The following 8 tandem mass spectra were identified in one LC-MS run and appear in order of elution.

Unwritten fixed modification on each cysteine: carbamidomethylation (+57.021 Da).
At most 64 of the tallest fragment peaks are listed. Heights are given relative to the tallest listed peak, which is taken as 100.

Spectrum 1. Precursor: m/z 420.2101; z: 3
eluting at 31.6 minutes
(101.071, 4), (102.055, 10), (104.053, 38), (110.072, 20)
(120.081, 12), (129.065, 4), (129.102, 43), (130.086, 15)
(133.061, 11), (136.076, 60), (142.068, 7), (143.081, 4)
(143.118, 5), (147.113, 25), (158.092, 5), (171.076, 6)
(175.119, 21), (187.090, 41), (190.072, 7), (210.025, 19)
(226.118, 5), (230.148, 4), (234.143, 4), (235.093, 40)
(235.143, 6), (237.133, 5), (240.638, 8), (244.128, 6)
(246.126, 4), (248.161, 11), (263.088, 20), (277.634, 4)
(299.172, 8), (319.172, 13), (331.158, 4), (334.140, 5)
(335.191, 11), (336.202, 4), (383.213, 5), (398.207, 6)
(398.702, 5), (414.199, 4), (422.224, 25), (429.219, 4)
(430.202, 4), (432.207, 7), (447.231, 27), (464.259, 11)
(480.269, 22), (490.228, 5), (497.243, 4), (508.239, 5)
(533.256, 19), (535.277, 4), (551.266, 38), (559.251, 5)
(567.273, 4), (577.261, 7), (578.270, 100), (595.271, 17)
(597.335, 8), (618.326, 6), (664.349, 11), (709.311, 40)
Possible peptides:
#1 DKSTYIESSTK: 99%
Mods: none
Species: Mus musculus
Explained peaks: 147.113 [y_1] | 248.161 [y_2] | 335.191 [y_3] | 422.224 [y_4] | 551.266 [y_5] | 664.349 [y_6] | 244.128 [b_2] | 331.158 [b_3] | 432.207 [b_4] | 595.271 [b_5] | 129.102 [y_1-H2O] | 130.086 [y_1-NH3] | 230.148 [y_2-H2O] | 533.256 [y_5-H2O] | 226.118 [b_2-H2O] | 577.261 [b_5-H2O] | 567.273 [a_5] | 102.055 [immonium E] | 136.076 [immonium Y]
Apparently also in the isolation window: MMMQSGR/2 at m/z 420.68, with 175.119 [y_1] | 263.088 [b_2] | 319.172 [y_3] | 447.231 [y_4] | 578.270 [y_5] | 709.311 [y_6]

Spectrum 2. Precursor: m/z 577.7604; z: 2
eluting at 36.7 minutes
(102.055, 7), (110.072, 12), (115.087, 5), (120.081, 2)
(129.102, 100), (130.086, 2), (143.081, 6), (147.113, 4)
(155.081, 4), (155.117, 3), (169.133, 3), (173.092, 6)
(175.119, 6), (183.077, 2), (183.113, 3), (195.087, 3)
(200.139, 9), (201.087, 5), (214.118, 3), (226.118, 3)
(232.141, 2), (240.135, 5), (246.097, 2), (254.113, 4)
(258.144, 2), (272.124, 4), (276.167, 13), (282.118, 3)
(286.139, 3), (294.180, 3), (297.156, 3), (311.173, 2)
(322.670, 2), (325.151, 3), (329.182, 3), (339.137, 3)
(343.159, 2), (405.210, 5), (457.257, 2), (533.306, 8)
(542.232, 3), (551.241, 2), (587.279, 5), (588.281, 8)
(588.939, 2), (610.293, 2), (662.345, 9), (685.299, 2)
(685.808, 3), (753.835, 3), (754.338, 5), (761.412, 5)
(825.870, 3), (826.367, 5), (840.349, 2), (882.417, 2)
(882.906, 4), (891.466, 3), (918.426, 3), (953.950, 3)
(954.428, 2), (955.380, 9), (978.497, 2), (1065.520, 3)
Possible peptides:
#1 AKDDDNMAFK: 90%
Mods: none
Species: Mus musculus
Explained peaks: 147.113 [y_1] | 294.180 [y_2] | 610.293 [y_5] | 840.349 [y_7] | 955.380 [y_8] | 542.232 [y_9^2+] | 200.139 [b_2] | 129.102 [y_1-H2O] | 130.086 [y_1-NH3] | 183.113 [b_2-NH3] | 297.156 [b_3-H2O] | 120.081 [immonium F]
Apparently also in the isolation window: AKEAAALGSHGSCSSEVEKETR/4 at m/z 576.78, with 175.119 [y_1] | 276.167 [y_2] | 329.182 [b_3] | 405.210 [y_3] | 533.306 [y_4] | 662.345 [y_5] | 761.412 [y_6]

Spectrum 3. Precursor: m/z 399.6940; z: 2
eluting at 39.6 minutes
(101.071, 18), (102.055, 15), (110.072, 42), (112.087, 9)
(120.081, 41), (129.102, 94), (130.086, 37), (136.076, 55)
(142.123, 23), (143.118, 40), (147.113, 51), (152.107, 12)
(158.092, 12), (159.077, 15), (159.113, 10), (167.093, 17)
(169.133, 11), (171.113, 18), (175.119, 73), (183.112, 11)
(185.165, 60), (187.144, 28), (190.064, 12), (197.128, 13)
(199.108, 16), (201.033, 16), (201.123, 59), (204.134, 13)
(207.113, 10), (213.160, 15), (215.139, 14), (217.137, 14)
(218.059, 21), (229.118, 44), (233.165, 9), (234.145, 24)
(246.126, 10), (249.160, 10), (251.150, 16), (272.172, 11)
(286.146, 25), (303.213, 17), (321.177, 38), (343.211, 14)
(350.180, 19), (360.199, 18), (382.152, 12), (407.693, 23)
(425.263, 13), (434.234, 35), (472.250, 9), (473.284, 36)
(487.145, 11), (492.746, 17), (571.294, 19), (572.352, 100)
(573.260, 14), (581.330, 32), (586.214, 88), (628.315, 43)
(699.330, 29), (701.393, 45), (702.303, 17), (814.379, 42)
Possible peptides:
#1 GCFISSK: 90%
Mods: only the fixed ones
Species: Mus musculus
Explained peaks: 147.113 [y_1] | 234.145 [y_2] | 321.177 [y_3] | 581.330 [y_5] | 218.059 [b_2] | 129.102 [y_1-H2O] | 130.086 [y_1-NH3] | 190.064 [a_2] | 120.081 [immonium F]
Apparently also in the isolation window: LTGLDAGHSATR/3 at m/z 400.21, with 175.119 [y_1] | 215.139 [b_2] | 434.234 [y_4] | 571.294 [y_5] | 628.315 [y_6] | 814.379 [y_8]

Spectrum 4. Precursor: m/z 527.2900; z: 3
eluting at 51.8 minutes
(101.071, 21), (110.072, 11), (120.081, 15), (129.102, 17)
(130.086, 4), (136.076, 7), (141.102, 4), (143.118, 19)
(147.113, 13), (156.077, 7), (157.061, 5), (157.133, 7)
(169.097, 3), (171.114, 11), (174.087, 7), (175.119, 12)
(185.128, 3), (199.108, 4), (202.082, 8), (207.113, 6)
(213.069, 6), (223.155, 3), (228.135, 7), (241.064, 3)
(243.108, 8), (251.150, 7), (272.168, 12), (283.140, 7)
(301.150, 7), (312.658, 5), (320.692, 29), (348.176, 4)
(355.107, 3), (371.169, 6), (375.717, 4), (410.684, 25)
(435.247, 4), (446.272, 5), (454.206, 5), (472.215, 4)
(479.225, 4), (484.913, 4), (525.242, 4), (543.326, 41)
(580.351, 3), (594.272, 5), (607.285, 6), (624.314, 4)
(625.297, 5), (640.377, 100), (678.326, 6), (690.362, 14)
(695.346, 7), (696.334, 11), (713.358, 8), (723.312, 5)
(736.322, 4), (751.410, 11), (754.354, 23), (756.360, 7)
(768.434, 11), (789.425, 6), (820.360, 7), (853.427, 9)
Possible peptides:
#1 AVNQQTAVQPPATVR: 99%
Mods: none
Species: Mus musculus
Explained peaks: 175.119 [y_1] | 446.272 [y_4] | 543.326 [y_5] | 272.168 [y_5^2+] | 640.377 [y_6] | 320.692 [y_6^2+] | 768.434 [y_7] | 171.114 [b_2] | 713.358 [b_7] | 751.410 [y_7-NH3] | 375.717 [y_7-H2O^2+] | 624.314 [b_6-H2O] | 625.297 [b_6-NH3] | 695.346 [b_7-H2O] | 696.334 [b_7-NH3] | 143.118 [a_2] | 141.102 [PA-CO internal] | 169.097 [PA internal] | 228.135 [VQ internal] | 243.108 [NQ internal] | 371.169 [NQQ internal] | 472.215 [NQQT internal] | 101.071 [immonium Q]
Apparently also in the isolation window: NSVFQQGM(ox)K/2 at m/z 527.75, with 147.113 [y_1] | 202.082 [b_2] | 301.150 [b_3] | 479.225 [y_4] | 607.285 [y_5] | 754.354 [y_6] | 853.427 [y_7]

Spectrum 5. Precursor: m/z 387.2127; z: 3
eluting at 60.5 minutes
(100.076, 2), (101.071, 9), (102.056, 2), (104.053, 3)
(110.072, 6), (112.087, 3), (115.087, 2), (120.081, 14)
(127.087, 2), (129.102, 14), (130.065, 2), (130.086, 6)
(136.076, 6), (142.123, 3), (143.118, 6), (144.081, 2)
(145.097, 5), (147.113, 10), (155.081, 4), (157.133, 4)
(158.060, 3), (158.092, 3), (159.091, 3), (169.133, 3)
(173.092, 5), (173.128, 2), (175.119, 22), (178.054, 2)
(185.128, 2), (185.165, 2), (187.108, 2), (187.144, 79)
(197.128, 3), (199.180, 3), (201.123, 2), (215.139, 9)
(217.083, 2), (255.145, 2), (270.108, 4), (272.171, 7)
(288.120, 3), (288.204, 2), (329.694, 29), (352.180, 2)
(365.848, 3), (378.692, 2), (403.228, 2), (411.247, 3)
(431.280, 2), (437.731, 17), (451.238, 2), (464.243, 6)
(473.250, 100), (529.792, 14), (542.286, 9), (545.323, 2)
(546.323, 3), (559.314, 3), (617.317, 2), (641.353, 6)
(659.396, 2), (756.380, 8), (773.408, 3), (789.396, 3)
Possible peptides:
#1 TLATDVMRPR: 99%
Mods: none
Species: Mus musculus
Explained peaks: 175.119 [y_1] | 272.171 [y_2] | 559.314 [y_4] | 329.694 [y_5^2+] | 773.408 [y_6] | 437.731 [y_7^2+] | 473.250 [y_8^2+] | 529.792 [y_9^2+] | 215.139 [b_2] | 158.092 [y_1-NH3] | 255.145 [y_2-NH3] | 411.247 [y_3-NH3] | 542.286 [y_4-NH3] | 641.353 [y_5-NH3] | 756.380 [y_6-NH3] | 378.692 [y_6-NH3^2+] | 464.243 [y_8-H2O^2+] | 197.128 [b_2-H2O] | 187.144 [a_2] | 145.097 [AT-CO internal] | 155.081 [AT-H2O internal] | 157.133 [LA-CO internal] | 173.092 [AT internal] | 185.128 [LA internal] | 217.083 [TD internal] | 270.108 [ATD-H2O internal] | 288.120 [ATD internal] | 104.053 [immonium M] | 112.087 [immonium R-NH3]

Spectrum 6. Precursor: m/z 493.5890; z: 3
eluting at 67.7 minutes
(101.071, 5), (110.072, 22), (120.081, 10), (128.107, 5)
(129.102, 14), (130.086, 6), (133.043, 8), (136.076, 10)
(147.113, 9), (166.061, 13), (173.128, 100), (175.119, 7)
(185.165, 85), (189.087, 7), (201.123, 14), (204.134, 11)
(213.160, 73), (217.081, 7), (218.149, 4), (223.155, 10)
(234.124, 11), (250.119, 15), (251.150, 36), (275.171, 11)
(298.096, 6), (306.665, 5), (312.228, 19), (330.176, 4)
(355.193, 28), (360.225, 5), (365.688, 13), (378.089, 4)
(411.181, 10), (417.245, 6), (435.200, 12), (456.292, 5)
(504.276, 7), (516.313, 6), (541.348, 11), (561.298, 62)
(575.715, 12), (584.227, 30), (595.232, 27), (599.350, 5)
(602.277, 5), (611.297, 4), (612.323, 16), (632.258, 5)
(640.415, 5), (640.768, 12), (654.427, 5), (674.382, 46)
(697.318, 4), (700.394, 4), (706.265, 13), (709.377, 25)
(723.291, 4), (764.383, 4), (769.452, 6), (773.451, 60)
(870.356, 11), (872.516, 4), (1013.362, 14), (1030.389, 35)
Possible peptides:
#1 KAEGDTLTM(ox)EVLR: 90%
Mods: oxidation on M9
Species: Mus musculus
Explained peaks: 175.119 [y_1] | 516.313 [y_4] | 764.383 [y_6] | 602.277 [b_6] | 599.350 [y_5-CH4SO] | 700.394 [y_6-CH4SO]
Apparently also in the isolation window: LVVLGSGGVGK/2 at m/z 493.31, with 147.113 [y_1] | 204.134 [y_2] | 213.160 [b_2] | 312.228 [b_3] | 360.225 [y_4] | 417.245 [y_5] | 504.276 [y_6] | 561.298 [y_7] | 674.382 [y_8] | 773.451 [y_9] | 872.516 [y_10]

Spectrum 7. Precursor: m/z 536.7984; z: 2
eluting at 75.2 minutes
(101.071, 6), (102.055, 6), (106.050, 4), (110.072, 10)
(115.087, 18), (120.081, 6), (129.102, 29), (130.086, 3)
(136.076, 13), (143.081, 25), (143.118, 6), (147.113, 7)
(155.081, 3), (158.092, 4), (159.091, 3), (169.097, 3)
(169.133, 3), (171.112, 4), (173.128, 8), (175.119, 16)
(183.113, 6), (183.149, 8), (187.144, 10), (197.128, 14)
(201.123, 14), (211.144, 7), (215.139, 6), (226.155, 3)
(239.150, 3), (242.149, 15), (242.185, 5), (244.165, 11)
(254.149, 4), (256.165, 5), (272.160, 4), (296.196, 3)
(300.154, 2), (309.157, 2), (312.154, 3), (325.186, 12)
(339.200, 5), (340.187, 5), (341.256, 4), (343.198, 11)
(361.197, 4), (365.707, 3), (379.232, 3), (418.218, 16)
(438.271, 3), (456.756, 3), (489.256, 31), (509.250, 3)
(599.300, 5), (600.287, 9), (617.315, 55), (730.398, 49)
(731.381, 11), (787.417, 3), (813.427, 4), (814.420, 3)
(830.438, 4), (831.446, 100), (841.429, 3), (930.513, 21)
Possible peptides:
#1 AAVTLQAGWR: 99%
Mods: none
Species: Mus musculus
Explained peaks: 175.119 [y_1] | 361.197 [y_2] | 418.218 [y_3] | 489.256 [y_4] | 617.315 [y_5] | 309.157 [y_5^2+] | 730.398 [y_6] | 365.707 [y_6^2+] | 831.446 [y_7] | 930.513 [y_8] | 143.081 [b_2] | 242.149 [b_3] | 343.198 [b_4] | 158.092 [y_1-NH3] | 600.287 [y_5-NH3] | 813.427 [y_7-H2O] | 814.420 [y_7-NH3] | 456.756 [y_8-H2O^2+] | 325.186 [b_4-H2O] | 438.271 [b_5-H2O] | 115.087 [a_2] | 143.118 [AV-CO internal] | 171.112 [AV internal] | 173.128 [VT-CO internal] | 183.113 [VT-H2O internal] | 187.144 [TL-CO internal] | 197.128 [TL-H2O internal] | 201.123 [VT internal] | 215.139 [TL internal] | 254.149 [AVT-H2O internal] | 272.160 [AVT internal] | 101.071 [immonium Q] | 159.091 [immonium W]

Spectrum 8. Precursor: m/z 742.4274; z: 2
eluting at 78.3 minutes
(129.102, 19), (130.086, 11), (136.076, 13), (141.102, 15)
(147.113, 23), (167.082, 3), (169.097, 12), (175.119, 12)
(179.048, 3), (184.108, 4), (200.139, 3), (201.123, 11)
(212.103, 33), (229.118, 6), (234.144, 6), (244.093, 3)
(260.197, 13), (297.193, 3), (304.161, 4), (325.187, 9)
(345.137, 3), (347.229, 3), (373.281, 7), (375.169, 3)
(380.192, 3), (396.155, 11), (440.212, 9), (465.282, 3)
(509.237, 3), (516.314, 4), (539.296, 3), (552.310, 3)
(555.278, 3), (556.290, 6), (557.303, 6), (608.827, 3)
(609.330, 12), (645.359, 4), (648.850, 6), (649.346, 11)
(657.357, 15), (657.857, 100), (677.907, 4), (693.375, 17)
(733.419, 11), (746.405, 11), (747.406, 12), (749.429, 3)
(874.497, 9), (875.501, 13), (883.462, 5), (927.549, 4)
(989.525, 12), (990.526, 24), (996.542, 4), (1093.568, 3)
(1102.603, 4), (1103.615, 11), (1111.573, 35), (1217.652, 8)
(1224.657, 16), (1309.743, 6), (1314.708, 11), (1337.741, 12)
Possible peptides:
#1 EVATRPLTQDLLK: 99%
Mods: none
Species: Mus musculus
Explained peaks: 147.113 [y_1] | 260.197 [y_2] | 373.281 [y_3] | 927.549 [y_8] | 677.907 [y_12^2+] | 229.118 [b_2] | 557.303 [b_5] | 996.542 [b_9] | 1111.573 [b_10] | 556.290 [b_10^2+] | 1224.657 [b_11] | 1337.741 [b_12] | 129.102 [y_1-H2O] | 130.086 [y_1-NH3] | 539.296 [b_5-H2O] | 749.429 [b_7-H2O] | 1093.568 [b_10-H2O] | 201.123 [a_2] | 1309.743 [a_12] | 733.419 [precursor-H2O^2+] | 555.278 [PLTQD internal]

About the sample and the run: Source organism: Mus musculus. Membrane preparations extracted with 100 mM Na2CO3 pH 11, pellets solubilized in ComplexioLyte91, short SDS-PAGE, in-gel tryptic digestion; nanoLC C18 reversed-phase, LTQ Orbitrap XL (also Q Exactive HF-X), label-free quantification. Sample conditions: genotype: wild type; material: kidney; extract: integral membrane fraction (carbonate-extracted); time: adult. Protease used: trypsin.